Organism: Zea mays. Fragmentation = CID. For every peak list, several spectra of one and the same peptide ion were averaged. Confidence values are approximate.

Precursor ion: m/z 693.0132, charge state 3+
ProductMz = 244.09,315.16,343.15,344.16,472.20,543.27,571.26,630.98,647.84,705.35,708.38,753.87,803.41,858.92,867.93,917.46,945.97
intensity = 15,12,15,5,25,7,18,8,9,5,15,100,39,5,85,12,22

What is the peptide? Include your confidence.
DAGVEVPDAFRPDHWLPR, 0.99

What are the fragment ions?
244.09 b3, 315.16 a4, 343.15 b4, 344.16 b4 isotope, 472.20 b5, 543.27 a6, 571.26 b6, 630.98 y16^3+, 647.84 y10^2+, 705.35 y11^2+, 708.38 y5, 753.87 y12^2+, 803.41 y13^2+, 858.92 y14-H2O^2+, 867.93 y14^2+, 917.46 y15^2+, 945.97 y16^2+